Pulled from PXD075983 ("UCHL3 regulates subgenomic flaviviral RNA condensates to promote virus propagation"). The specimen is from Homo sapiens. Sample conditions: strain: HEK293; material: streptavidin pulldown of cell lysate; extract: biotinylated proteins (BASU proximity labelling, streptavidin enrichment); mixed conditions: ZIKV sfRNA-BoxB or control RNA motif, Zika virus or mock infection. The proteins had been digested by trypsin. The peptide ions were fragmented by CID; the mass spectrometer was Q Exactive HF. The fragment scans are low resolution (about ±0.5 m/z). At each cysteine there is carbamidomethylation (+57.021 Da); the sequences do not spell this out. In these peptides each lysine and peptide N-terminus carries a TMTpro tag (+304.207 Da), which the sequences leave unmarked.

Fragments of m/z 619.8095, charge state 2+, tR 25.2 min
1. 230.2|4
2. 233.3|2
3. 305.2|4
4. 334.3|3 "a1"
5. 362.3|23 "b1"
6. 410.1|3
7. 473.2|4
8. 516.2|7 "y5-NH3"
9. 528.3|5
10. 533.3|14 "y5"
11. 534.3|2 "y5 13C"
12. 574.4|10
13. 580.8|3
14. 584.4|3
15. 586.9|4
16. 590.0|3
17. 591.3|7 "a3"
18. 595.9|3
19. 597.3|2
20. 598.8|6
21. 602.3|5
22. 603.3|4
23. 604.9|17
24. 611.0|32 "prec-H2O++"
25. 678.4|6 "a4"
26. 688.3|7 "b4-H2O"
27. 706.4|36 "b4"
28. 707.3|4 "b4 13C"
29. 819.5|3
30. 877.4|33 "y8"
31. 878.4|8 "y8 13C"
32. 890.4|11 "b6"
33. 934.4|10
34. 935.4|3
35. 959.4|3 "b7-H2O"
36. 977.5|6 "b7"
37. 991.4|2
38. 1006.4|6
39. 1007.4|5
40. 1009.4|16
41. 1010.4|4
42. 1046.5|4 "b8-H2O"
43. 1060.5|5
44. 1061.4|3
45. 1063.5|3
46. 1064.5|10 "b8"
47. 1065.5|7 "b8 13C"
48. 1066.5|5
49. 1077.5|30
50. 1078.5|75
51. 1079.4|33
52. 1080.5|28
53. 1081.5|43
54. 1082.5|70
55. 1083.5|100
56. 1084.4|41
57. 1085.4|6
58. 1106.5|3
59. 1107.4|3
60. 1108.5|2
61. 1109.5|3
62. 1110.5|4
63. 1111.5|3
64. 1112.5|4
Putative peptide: GPCSPSSSR
P(correct): 99%
Modifications: only the fixed ones | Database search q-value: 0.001 | Source protein: Corneodesmosin (CDSN, Q15517) | Location: 389-397 | Taxon: Homo sapiens | Order not shown by the fragments: P2-S4, P5-S6